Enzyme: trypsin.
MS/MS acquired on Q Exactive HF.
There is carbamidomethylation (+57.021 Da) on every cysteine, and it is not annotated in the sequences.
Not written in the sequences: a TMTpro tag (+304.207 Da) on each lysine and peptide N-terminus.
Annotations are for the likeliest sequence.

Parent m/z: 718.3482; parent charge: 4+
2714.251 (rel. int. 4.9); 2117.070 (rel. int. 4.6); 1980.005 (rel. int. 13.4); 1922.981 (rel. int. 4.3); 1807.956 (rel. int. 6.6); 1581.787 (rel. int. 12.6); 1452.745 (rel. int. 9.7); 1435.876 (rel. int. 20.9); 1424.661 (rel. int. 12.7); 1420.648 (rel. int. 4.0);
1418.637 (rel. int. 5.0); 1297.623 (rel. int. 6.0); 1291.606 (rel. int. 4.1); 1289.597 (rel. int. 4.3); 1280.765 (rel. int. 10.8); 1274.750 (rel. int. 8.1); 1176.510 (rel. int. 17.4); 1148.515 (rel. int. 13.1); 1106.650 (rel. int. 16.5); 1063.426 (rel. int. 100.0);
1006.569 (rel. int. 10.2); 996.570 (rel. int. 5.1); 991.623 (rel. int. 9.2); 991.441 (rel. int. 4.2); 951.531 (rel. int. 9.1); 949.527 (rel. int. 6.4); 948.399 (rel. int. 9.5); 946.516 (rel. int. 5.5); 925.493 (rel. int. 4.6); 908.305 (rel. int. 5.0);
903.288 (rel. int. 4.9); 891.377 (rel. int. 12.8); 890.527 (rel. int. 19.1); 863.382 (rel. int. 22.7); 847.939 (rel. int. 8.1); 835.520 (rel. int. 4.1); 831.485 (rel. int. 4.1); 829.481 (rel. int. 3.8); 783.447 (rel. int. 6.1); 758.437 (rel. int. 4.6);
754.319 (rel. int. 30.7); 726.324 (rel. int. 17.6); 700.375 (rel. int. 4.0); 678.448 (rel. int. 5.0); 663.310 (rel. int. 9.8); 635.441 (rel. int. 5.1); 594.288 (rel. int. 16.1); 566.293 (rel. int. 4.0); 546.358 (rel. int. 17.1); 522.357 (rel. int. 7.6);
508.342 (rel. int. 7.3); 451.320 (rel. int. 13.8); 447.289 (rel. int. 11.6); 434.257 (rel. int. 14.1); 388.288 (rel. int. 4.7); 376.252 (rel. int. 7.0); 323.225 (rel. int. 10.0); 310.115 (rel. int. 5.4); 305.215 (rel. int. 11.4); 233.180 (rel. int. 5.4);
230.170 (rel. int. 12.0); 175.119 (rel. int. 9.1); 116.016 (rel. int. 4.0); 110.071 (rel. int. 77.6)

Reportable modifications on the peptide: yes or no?
No, none.

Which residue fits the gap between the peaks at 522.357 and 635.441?
The residue mass of leucine or isoleucine (L/I) is 113.084, which matches the gap of 113.084.

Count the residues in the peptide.
The peptide is 19 residues long.

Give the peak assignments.
451.32 -> y1 +K, 522.36 -> y2 +A, 635.44 -> y3 +L, 835.52 -> y5 +AE, 991.62 -> y6 +R, 1106.65 -> y7 +D, 1452.75 -> y10 +CAD, 1581.79 -> y11 +E, 847.94 -> y12(2+) +L, 1807.96 -> y13 +L, 1922.98 -> y14 +D, 1980.01 -> y15 +G, 2117.07 -> y16 +H, 434.26 -> b1 +E, 594.29 -> b2 +C, 754.32 -> b3 +C, 891.38 -> b4 +H, 948.40 -> b5 +G, 1063.43 -> b6 +D, 1176.51 -> b7 +L, 1289.60 -> b8 +L, 1418.64 -> b9 +E, 566.29 -> a2, 726.32 -> a3, 863.38 -> a4, 1148.52 -> a7, 310.12 -> HGD internal, 110.07 -> Imm-H, 305.22 -> whole tag

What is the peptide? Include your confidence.
ECCHGDLLECADDRAELAK
Certainty: 99%

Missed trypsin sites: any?
1 missed, following R14.

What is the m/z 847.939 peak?
Peak m/z 847.939 -> y12(2+): the last 12 residues (LECADDRAELAK), charge 2+.

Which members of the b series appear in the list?
b1, b2, b3, b4, b5, b6, b7, b8 and b9.